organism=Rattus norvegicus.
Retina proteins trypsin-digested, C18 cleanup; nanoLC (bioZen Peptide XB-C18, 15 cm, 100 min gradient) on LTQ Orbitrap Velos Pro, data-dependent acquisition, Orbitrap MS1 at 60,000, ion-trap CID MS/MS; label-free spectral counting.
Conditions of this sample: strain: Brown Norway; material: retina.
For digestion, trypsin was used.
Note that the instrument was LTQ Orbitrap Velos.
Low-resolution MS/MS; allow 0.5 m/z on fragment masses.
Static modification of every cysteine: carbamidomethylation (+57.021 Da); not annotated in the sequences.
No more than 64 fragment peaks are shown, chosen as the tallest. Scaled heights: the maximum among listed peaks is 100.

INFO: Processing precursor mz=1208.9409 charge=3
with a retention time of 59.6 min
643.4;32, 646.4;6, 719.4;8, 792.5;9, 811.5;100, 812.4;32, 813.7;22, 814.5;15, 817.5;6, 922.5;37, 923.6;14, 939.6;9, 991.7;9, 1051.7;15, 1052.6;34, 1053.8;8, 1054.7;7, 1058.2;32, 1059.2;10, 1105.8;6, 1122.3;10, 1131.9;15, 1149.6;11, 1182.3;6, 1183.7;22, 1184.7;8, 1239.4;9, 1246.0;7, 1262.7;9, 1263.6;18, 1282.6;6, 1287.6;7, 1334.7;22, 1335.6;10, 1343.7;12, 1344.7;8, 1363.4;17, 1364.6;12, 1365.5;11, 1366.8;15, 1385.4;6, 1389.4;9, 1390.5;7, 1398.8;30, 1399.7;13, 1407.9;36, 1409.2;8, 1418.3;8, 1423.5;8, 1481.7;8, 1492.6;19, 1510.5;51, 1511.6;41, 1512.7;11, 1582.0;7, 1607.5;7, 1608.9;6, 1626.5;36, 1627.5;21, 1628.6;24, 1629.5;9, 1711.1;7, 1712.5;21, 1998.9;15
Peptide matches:
- KLGDNTYPFLLTFPDYLPCSVMLQPAPQDVGK (90%)
PTMs: only the fixed ones
Calculated monoisotopic mass: 3623.8044 Da
Error: -1.0 ppm
Share of listed intensity explained: 67%
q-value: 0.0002
Precursor neutral mass: 3623.801 Da
Residues whose order the peaks leave open: K1-Y7, P8-L10, P14-L17, P18-S20, P25-A26, P27-V30, G31-K32
Annotation:
643.4;32 y6, 646.4;6 ?, 719.4;8 ?, 792.5;9 b7, 811.5;100 y8, 812.4;32 y8 iso1, 813.7;22 ?, 814.5;15 ?, 817.5;6 ?, 922.5;37 y9-NH3, 923.6;14 y9-NH3 iso1, 939.6;9 y9, 991.7;9 ?, 1051.7;15 ?, 1052.6;34 y10, 1053.8;8 y10 iso1, 1054.7;7 ?, 1058.2;32 y19^2, 1059.2;10 ?, 1105.8;6 ?, 1122.3;10 ?, 1131.9;15 y20^2, 1149.6;11 b10, 1182.3;6 y21^2, 1183.7;22 y11, 1184.7;8 y11 iso1, 1239.4;9 ?, 1246.0;7 ?, 1262.7;9 b11, 1263.6;18 ?, 1282.6;6 y12, 1287.6;7 b22^2, 1334.7;22 b23-H2O^2, 1335.6;10 ?, 1343.7;12 b23^2, 1344.7;8 ?, 1363.4;17 b12, 1364.6;12 b12 iso1, 1365.5;11 ?, 1366.8;15 ?, 1385.4;6 ?, 1389.4;9 ?, 1390.5;7 ?, 1398.8;30 b24-H2O^2, 1399.7;13 ?, 1407.9;36 b24^2, 1409.2;8 ?, 1418.3;8 ?, 1423.5;8 ?, 1481.7;8 ?, 1492.6;19 b13-H2O, 1510.5;51 b13, 1511.6;41 b13 iso1, 1512.7;11 ?, 1582.0;7 ?, 1607.5;7 ?, 1608.9;6 ?, 1626.5;36 y15, 1627.5;21 y15 iso1, 1628.6;24 ?, 1629.5;9 ?, 1711.1;7 b30^2, 1712.5;21 ?, 1998.9;15 b17